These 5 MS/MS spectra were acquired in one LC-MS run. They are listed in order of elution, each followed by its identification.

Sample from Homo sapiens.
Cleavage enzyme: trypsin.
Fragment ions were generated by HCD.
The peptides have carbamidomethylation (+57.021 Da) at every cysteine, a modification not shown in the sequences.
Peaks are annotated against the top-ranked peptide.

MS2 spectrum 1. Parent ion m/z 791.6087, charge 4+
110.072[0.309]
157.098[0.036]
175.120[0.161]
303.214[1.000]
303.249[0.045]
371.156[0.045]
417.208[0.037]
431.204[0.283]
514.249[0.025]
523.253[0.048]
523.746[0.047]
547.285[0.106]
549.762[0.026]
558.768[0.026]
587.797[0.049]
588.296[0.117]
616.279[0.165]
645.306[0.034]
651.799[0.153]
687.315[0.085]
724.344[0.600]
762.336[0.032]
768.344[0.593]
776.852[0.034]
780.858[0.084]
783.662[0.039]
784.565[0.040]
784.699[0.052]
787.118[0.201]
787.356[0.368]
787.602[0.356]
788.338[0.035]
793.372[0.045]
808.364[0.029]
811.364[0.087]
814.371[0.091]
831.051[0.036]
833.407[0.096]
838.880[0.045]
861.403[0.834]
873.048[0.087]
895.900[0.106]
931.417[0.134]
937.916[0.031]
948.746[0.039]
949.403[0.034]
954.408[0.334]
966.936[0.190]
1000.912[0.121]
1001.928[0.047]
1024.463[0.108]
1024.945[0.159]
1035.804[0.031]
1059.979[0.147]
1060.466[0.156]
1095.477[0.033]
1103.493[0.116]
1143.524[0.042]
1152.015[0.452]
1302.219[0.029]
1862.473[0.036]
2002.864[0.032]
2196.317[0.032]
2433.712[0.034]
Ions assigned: 175.120 is y1 +R; 303.214 is y2 +K; 547.285 is y4 +ED; 587.797 is y10++; 645.306 is y11++ +D; 838.880 is y15++; 895.900 is y16++ +N; 931.417 is y17++ +A; 966.936 is y18++ +A; 1024.463 is y19++ +D; 1059.979 is y20++ +A; 1103.493 is y21++ +S; 1152.015 is y22++ +P; 768.344 is y22+++; 724.344 is b6; 861.403 is b7 +H; 431.204 is b7++; 523.253 is b9++ +PS; 558.768 is b10++ +A; 616.279 is b11++ +D; 651.799 is b12++ +A; 687.315 is b13++ +A; 937.916 is b18++; 873.048 is b25+++; 954.408 is b27+++ +ED; 514.249 is b9-H2O++; 549.762 is b10-H2O++; 833.407 is a7; 787.356 is p-NH3++++; 371.156 is internal-PSAD; 110.072 is immonium H; 787.602 is p-NH3++++ 13C
ID: RDFYAAHPSADAANGSNEDRGEVADEDKR, 0.99
Mods: none | Measured neutral mass: 3162.406 Da | Residues whose order the peaks leave open: R1-A6, G15-E18, R20-D25, E26-D27

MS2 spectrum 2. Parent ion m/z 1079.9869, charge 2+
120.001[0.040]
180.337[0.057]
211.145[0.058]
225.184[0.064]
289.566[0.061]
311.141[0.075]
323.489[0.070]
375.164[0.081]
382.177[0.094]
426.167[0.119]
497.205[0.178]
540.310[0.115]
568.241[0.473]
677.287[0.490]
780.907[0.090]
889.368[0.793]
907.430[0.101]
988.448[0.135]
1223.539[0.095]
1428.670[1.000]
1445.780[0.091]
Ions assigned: 677.287 is y6; 889.368 is y8 +PN[Deamidated]; 988.448 is y9 +V; 1428.670 is y13; 426.167 is b3 +DFY; 497.205 is b4 +A; 568.241 is b5 +A; 211.145 is internal-PL; 311.141 is internal-FY; 382.177 is internal-FYA
ID: DFYAAYPLTEVPN[Deamidated]GSNEDR, 0.90
Mods: deamidation on N13 | Measured neutral mass: 2157.959 Da | Residues whose order the peaks leave open: D1-Y3, P7-E10, P12-N13, G14-R19

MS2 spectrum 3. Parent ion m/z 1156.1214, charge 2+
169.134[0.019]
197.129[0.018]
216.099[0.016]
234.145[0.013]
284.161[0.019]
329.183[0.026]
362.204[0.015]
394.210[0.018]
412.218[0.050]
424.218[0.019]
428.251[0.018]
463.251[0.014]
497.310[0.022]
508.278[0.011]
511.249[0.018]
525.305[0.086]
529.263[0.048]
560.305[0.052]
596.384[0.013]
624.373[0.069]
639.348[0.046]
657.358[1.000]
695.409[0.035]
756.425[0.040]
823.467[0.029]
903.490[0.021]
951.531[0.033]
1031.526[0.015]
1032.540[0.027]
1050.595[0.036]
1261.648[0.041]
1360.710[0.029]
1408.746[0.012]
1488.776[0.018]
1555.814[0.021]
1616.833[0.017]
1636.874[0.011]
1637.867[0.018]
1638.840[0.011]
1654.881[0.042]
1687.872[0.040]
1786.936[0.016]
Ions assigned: 234.145 is y2 +SK; 362.204 is y3 +Q; 463.251 is y4 +T; 560.305 is y5 +P; 657.358 is y6 +P; 756.425 is y7 +V; 903.490 is y8 +F; 1032.540 is y9 +Q[Deamidated]; 1261.648 is y11 +TQ; 1360.710 is y12 +V; 1488.776 is y13 +Q; 1616.833 is y14 +Q; 1687.872 is y15 +A; 1786.936 is y16 +V; 197.129 is b2 +PV; 284.161 is b3 +S; 412.218 is b4 +Q; 525.305 is b5 +L; 624.373 is b6 +V; 695.409 is b7 +A; 823.467 is b8 +Q; 951.531 is b9 +Q; 1050.595 is b10 +V; 1408.746 is b13 +TQQ[Deamidated]; 1555.814 is b14 +F; 1654.881 is b15 +V; 639.348 is y6-H2O; 394.210 is b4-H2O; 508.278 is b5-NH3; 1636.874 is b15-H2O; 1637.867 is b15-NH3; 169.134 is a2; 497.310 is a5; 216.099 is internal-SQ; 329.183 is internal-SQL; 424.218 is internal-PPTQ; 428.251 is internal-VSQL; 511.249 is internal-PPTQS
ID: PVSQLVAQQVTQQ[Deamidated]FVPPTQSK, 0.95; alternatively PVSQLVAQQVTQ[Deamidated]QFVPPTQSK, 0.05
Mods: deamidation on Q13 | Measured neutral mass: 2310.228 Da | Residues whose order the peaks leave open: P1-V2, T11-Q12, S20-K21

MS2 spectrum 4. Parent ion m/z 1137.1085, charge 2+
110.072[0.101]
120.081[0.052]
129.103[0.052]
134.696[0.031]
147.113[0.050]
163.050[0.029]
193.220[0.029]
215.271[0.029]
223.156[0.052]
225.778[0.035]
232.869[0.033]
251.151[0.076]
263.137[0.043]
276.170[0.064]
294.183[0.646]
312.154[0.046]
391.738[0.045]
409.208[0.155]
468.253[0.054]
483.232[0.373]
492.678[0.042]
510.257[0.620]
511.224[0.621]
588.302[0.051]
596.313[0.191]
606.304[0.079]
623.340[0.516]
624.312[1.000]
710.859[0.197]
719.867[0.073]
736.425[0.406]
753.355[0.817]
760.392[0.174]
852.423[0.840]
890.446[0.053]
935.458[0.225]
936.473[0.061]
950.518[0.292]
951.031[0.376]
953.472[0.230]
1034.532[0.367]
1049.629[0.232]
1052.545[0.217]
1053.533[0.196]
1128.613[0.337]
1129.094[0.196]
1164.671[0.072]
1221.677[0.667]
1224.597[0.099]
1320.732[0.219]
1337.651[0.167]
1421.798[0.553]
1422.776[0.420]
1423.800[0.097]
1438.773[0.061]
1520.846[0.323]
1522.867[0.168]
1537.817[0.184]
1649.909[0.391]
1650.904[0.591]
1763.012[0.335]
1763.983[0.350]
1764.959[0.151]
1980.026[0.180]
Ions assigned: 147.113 is y1 +K; 294.183 is y2 +F; 409.208 is y3 +D; 510.257 is y4 +T; 623.340 is y5 +I; 736.425 is y6 +I; 1049.629 is y9 +LTV; 1164.671 is y10 +D; 1221.677 is y11 +G; 1320.732 is y12 +V; 1421.798 is y13 +T; 1520.846 is y14 +V; 1649.909 is y15 +E; 1763.012 is y16 +L; 950.518 is y17++ +H; 511.224 is b5; 624.312 is b6 +L; 753.355 is b7 +E; 852.423 is b8 +V; 953.472 is b9 +T; 1052.545 is b10 +V; 1224.597 is b12 +GD; 1337.651 is b13 +L; 719.867 is b14++ +T; 1763.983 is b17 +VII; 1980.026 is b19 +TD; 129.103 is y1-H2O; 276.170 is y2-H2O; 606.304 is b6-H2O; 935.458 is b9-H2O; 1034.532 is b10-H2O; 710.859 is b14-H2O++; 760.392 is b15-H2O++; 483.232 is a5; 596.313 is a6; 1128.613 is p-NH3++; 223.156 is internal-HL-CO; 251.151 is internal-HL; 110.072 is immonium H; 120.081 is immonium F; 1650.904 is y15 13C
ID: SSAQHLEVTVGDLTVIITDFK, 0.99
Mods: none | Measured neutral mass: 2272.202 Da | Residues whose order the peaks leave open: S1-Q4

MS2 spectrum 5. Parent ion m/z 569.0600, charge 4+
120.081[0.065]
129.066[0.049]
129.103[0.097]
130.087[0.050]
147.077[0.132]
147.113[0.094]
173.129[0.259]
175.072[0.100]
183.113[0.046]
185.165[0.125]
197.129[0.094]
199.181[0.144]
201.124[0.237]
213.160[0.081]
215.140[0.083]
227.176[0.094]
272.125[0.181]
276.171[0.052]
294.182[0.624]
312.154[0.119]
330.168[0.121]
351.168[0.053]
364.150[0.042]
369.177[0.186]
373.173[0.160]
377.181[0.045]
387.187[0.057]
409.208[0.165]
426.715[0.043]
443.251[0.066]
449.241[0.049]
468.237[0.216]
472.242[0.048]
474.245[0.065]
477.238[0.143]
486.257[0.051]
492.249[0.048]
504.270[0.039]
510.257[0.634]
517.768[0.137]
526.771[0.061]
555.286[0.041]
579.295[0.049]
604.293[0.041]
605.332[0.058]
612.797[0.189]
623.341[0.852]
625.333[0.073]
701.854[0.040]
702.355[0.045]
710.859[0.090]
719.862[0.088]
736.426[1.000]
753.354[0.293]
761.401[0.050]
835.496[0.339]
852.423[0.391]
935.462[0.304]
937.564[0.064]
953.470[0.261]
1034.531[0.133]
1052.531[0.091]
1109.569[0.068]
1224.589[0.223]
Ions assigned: 147.113 is y1 +K; 294.182 is y2 +F; 409.208 is y3 +D; 510.257 is y4 +T; 623.341 is y5 +I; 736.426 is y6 +I; 835.496 is y7 +V; 175.072 is b2 +SS; 753.354 is b7; 377.181 is b7++; 852.423 is b8 +V; 426.715 is b8++; 953.470 is b9 +T; 477.238 is b9++; 1052.531 is b10 +V; 526.771 is b10++; 1109.569 is b11 +G; 555.286 is b11++; 1224.589 is b12 +D; 612.797 is b12++; 719.862 is b14++ +LT; 129.103 is y1-H2O; 130.087 is y1-NH3; 276.171 is y2-H2O; 492.249 is y4-H2O; 605.332 is y5-H2O; 935.462 is b9-H2O; 468.237 is b9-H2O++; 1034.531 is b10-H2O; 517.768 is b10-H2O++; 710.859 is b14-H2O++; 147.077 is a2; 173.129 is internal-VT-CO; 183.113 is internal-VT-H2O; 185.165 is internal-VI-CO; 197.129 is internal-LT-H2O; 199.181 is internal-II-CO; 201.124 is internal-VT; 213.160 is internal-VI; 215.140 is internal-LT; 227.176 is internal-II; 272.125 is internal-VGD; 312.154 is internal-EVT-H2O; 330.168 is internal-EVT; 364.150 is internal-TDF; 373.173 is internal-TVGD; 387.187 is internal-GDLT; 443.251 is internal-LEVT; 120.081 is immonium F
ID: SSAQHLEVTVGDLTVIITDFK, 0.99
Mods: none | Measured neutral mass: 2272.211 Da | Residues whose order the peaks leave open: A3-E7, L13-T14